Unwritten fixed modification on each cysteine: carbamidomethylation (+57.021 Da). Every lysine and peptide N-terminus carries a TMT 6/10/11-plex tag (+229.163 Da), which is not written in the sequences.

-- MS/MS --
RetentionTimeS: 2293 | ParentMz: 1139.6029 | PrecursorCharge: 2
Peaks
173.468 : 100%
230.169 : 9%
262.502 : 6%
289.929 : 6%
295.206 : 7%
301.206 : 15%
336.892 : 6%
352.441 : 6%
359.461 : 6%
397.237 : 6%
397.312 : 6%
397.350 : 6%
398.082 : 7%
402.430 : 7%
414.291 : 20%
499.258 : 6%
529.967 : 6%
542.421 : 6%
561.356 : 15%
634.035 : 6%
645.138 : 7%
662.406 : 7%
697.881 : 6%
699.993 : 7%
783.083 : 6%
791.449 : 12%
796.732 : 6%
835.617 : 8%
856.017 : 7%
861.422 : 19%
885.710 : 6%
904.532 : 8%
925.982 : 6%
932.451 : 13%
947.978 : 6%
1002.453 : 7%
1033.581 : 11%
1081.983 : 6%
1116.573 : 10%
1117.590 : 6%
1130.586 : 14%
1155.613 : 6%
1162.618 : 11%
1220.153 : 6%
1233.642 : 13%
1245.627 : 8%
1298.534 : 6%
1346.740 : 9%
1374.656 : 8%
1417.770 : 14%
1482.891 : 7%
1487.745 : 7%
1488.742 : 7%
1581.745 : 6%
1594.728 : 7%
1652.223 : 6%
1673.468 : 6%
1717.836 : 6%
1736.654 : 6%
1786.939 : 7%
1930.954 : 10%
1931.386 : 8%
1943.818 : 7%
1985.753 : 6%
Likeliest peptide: ALFTEIEEALAPWASSSAR
Estimated probability: 90%
Next best: n/a
Elemental formula: C100[13C]4H161N24[15N]O32
Calculated monoisotopic mass: 2277.1844 Da
Precursor mass error: +3.0 ppm
Intensity explained: 39%
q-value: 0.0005
Source protein: Putative cap-binding protein (CTHT_0061970, G0SE05)
Precursor neutral mass: 2277.191 Da
Stretches of unproven order: P12-R19
Peak identities: 230.169 is tag ion, 301.206 is b1, 414.291 is b2, 561.356 is b3, 662.406 is b4, 791.449 is b5, 861.422 is y8, 904.532 is b6, 932.451 is y9, 1033.581 is b7, 1116.573 is y11, 1130.586 is p-H2O++, 1162.618 is b8, 1233.642 is b9, 1245.627 is y12, 1346.740 is b10, 1374.656 is y13, 1417.770 is b11, 1487.745 is y14, 1488.742 is y14 13C, 1717.836 is y16

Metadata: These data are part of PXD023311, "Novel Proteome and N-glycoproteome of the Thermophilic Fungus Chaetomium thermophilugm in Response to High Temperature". Species sampled: Thermochaetoides thermophila. The proteins had been digested by trypsin. Mass spectrometer: Q Exactive Plus. Fragmentation method: HCD.